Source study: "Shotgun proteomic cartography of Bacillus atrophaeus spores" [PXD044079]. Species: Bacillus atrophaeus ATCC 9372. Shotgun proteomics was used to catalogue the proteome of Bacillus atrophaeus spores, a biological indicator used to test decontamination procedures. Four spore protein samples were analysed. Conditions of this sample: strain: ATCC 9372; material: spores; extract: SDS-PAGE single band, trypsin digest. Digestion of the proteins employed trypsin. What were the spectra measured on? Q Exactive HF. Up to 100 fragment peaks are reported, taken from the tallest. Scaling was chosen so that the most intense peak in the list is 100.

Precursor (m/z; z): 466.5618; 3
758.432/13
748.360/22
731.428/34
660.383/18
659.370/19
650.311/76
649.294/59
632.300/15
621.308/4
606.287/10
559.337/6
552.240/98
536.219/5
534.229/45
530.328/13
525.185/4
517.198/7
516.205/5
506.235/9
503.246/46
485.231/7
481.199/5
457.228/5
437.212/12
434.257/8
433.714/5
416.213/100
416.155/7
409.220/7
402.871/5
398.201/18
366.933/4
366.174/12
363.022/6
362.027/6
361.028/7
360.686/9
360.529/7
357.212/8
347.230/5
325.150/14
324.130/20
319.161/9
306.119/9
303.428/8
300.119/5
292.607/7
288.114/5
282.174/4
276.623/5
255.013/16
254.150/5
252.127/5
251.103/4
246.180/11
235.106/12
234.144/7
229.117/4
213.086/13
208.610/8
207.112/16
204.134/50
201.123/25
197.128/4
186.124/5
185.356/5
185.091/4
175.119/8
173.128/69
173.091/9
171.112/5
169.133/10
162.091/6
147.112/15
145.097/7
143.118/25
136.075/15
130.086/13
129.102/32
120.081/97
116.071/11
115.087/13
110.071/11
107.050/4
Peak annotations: 147.112: y1+ | 204.134: y2+ | 319.161: y3+ | 416.213: y4+ | 208.610: y4++ | 503.246: y5+ | 252.127: y5++ | 650.311: y6+ | 324.130: b3+ | 437.212: b4+ | 552.240: b5+ | 276.623: b5++ | 649.294: b6+ | 325.150: b6++ | 748.360: b7+ | 129.102: y1-H2O+ | 130.086: y1-NH3+ | 186.124: y2-H2O+ | 398.201: y4-H2O+ | 485.231: y5-H2O+ | 632.300: y6-H2O+ | 306.119: b3-H2O+ | 534.229: b5-H2O+ | 409.220: a4+ | 169.133: internal PV-CO | 185.091: internal SP | 197.128: internal PV | 201.123: internal LD-CO | 207.112: internal FS-CO | 213.086: internal DP | 229.117: internal LD | 235.106: internal FS | 300.119: internal SPD | 366.174: internal DHL | 110.071: imm. H | 120.081: imm. F
Suggested sequence: ADHLDPVFSPDGK
P(correct): 0.99
Modifications: none
Calculated monoisotopic mass: 1396.6623 Da
Bond coverage: 10 of 12
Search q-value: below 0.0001
Protein: Acylaminoacyl-peptidase (BATR1942_13940, A0ABM5M0R1)
Location: 189-201
Measured neutral mass: 1396.664 Da
Residues whose order the peaks leave open: A1-H3